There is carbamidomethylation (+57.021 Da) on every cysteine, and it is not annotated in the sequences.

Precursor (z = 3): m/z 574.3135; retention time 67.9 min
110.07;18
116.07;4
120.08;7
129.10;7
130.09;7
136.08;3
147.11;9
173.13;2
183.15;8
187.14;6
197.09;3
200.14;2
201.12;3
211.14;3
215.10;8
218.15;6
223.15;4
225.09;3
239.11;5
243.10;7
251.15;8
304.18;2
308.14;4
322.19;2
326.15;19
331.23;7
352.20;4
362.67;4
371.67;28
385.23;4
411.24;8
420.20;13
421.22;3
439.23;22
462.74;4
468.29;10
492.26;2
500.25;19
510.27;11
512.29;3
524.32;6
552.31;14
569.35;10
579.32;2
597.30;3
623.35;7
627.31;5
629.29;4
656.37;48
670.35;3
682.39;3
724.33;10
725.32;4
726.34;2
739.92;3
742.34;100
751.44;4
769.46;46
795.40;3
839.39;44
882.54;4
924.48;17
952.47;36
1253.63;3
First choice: (ac)-AELRDDPIISTHLAK
Confidence in the match: high
Calculated monoisotopic mass: 1719.9155 Da
Precursor error: +1.8 ppm
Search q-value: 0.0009
Protein: 26S proteasome non-ATPase regulatory subunit 11 (PSMD11, O00231)
Location: 311-325
Neutral mass: 1719.919 Da
Identified fragments:
110.07;18 = immonium H
116.07;4 = ?
120.08;7 = ?
129.10;7 = y1-H2O
130.09;7 = y1-NH3
136.08;3 = ?
147.11;9 = y1
173.13;2 = ?
183.15;8 = internal PI-CO
187.14;6 = ?
197.09;3 = ?
200.14;2 = y2-H2O
201.12;3 = y2-NH3
211.14;3 = internal PI
215.10;8 = a2
218.15;6 = y2
223.15;4 = internal HL-CO
225.09;3 = b2-H2O
239.11;5 = internal TH
243.10;7 = b2
251.15;8 = internal HL
304.18;2 = ?
308.14;4 = internal STH-H2O
322.19;2 = internal HLA
326.15;19 = internal STH
331.23;7 = y3
352.20;4 = internal THL
362.67;4 = b6-H2O^2+
371.67;28 = b6^2+
385.23;4 = y7^2+
411.24;8 = ?
420.20;13 = b7^2+
421.22;3 = ?
439.23;22 = internal ISTH
462.74;4 = ?
468.29;10 = y4
492.26;2 = ?
500.25;19 = internal LRDD
510.27;11 = ?
512.29;3 = b4
524.32;6 = ?
552.31;14 = y5-NH3
569.35;10 = y5
579.32;2 = ?
597.30;3 = ?
623.35;7 = ?
627.31;5 = b5
629.29;4 = ?
656.37;48 = y6
670.35;3 = ?
682.39;3 = ?
724.33;10 = b6-H2O
725.32;4 = ?
726.34;2 = ?
739.92;3 = y13^2+
742.34;100 = b6
751.44;4 = ?
769.46;46 = y7
795.40;3 = ?
839.39;44 = b7
882.54;4 = y8
924.48;17 = a8
952.47;36 = b8
1253.63;3 = b11

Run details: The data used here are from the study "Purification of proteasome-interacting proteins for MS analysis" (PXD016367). Organism of origin: Homo sapiens. Recorded for this sample: strain: HCT116; material: cells; genotype: PSMD6-EGFP-3xFLAG knock-in (homozygous); treatment: formaldehyde cross-linking 0.2%; extract: anti-FLAG pull-down, FLAG peptide elution. The digesting enzyme was trypsin. Instrument: Q Exactive, HCD.